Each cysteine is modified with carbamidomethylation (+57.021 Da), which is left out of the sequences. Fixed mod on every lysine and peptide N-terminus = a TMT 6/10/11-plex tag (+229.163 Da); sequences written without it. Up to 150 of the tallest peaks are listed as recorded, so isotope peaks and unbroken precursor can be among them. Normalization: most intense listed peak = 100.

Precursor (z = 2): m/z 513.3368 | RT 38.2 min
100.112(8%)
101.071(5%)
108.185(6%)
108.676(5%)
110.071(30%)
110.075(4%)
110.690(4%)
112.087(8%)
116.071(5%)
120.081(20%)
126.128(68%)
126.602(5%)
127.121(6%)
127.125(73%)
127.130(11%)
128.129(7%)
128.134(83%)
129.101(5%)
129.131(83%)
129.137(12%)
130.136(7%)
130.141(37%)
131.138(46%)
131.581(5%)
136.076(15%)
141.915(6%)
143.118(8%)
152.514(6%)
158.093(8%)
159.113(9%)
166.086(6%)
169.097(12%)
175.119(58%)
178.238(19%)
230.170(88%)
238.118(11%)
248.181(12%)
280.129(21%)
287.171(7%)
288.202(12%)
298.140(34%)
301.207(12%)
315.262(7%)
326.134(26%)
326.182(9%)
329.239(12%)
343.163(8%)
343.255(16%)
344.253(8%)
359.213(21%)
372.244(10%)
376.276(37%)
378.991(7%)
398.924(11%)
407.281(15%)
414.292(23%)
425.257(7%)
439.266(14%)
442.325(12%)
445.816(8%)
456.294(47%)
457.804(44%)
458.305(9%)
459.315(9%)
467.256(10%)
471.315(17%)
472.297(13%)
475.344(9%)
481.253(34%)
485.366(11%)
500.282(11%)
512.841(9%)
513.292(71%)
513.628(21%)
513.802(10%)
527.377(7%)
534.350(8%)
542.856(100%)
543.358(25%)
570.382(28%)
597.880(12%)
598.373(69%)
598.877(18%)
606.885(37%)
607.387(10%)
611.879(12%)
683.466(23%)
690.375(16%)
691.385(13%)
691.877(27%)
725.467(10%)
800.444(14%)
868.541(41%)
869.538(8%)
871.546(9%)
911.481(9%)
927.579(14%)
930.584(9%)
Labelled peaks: 175.119 (y_1+) | 456.294 (y_4+) | 725.467 (y_7+) | 301.207 (b_1+) | 372.244 (b_2+) | 471.315 (b_3+) | 570.382 (b_4+) | 683.466 (b_5+) | 158.093 (y_1-NH3+) | 326.182 (y_3-NH3+) | 439.266 (y_4-NH3+) | 344.253 (a_2+) | 112.087 (imm R-NH3) | 230.170 (intact tag) | 126.128 (reporter) | 127.121 (reporter) | 127.125 (reporter) | 127.130 (reporter) | 128.129 (reporter) | 128.134 (reporter) | 129.131 (reporter) | 129.137 (reporter) | 130.136 (reporter) | 130.141 (reporter) | 131.138 (reporter)
Putative peptide: AAVVLPAR (confidence 98%)
Modifications: only the fixed ones
Formula: C44[13C]4H85N12[15N]O11
Precursor mass error: -0.5 ppm
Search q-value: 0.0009
Source protein: Glycosyl transferase CAP10 domain-containing protein (POGLUT2, A0ABI7WEZ1)
Precursor neutral mass: 1024.659 Da
Order not fixed by the main ion series: P6-A7

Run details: The sample derives from Felis catus. Recorded for this sample: material: kidney medulla. Proteins were cut into peptides with trypsin. Instrument: Orbitrap Fusion Lumos.